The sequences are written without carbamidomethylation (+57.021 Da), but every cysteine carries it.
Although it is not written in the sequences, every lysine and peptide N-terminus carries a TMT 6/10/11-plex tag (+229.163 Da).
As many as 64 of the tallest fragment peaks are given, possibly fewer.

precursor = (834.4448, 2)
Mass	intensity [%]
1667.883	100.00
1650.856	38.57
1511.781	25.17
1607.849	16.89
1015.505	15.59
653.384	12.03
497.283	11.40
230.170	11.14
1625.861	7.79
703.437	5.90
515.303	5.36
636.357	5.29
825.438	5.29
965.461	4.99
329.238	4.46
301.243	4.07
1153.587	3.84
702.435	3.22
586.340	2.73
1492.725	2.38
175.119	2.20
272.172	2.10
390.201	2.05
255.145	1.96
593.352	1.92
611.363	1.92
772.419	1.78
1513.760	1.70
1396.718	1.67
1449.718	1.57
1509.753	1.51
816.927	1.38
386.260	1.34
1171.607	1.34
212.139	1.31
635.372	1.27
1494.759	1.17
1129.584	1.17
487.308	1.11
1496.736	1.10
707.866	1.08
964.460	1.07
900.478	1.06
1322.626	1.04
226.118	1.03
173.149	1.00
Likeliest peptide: VGEAWQDRPGAPR
ID confidence: 99%
Modifications: only the fixed ones | Mass error: +0.5 ppm | Intensity explained: 61% | From protein: Zinc finger protein 185 (ZNF185, O15231) | Protein positions: 483-495
Labelled peaks: 175.12: y1, 226.12: int. PGA, 230.17: cleaved tag, 255.15: y2-17, 272.17: y2, 301.24: a1, 329.24: b1, 386.26: b2, 487.31: a3, 497.28: y5, 515.30: b3, 586.34: b4, 636.36: y6-17, 653.38: y6, 772.42: b5, 825.44: parent-18^2, 900.48: b6, 1015.51: b7, 1153.59: y10, 1171.61: b8, 1322.63: y12-17, 1396.72: b11, 1667.88: parent

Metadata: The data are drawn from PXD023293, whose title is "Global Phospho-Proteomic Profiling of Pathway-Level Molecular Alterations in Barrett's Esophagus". The sample was obtained from Homo sapiens. Biopsies lysed in 8 M urea, homogenized, reduced/alkylated, trypsin digested, TMT-11plex labelled and pooled; offline reverse-phase fractionation (discovery cohort); TiO2 phosphopeptide enrichment; Easy nLC 1200 nanoflow LC on Q Exactive HF-X, HCD; MaxQuant search. The digestion used trypsin. The data come from Q Exactive HF-X. The peak lists were processed by MaxQuant, which moves fragments of known charge to their 1+ m/z.